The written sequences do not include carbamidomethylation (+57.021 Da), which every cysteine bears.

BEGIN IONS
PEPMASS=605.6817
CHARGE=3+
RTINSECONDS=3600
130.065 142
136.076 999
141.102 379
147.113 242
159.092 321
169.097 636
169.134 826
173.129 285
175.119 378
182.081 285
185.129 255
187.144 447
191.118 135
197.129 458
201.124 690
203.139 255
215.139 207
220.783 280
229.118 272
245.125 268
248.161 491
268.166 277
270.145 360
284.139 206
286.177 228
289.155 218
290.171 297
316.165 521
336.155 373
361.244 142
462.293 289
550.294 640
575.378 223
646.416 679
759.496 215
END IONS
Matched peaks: {"y1": 147.113, "y2": 248.161, "y3": 361.244, "y4": 462.293, "y5": 575.378, "y6": 646.416, "y7": 759.496, "b2": 201.124, "a2": 173.129, "VPA internal": 268.166, "TIA internal": 286.177, "PAF internal": 316.165}
Possible peptides:
1. ISPVPAFAGDTIALTITK	highly likely
Molecular formula: C84H139N19O25
Mass error: +2.4 ppm
Explained intensity: 33%
Backbone bonds with an ion: 8 of 17
Species: Equus caballus
Measured neutral mass: 1814.023 Da
Stretches of unproven order: I1-S2, P3-T11

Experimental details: Species: Equus caballus. Sample details: material: synovial fluid; health: osteoarthritis; extract: ProteoMiner low-abundance protein enrichment, on-bead tryptic digest. The protease used was trypsin. The instrument was Q Exactive.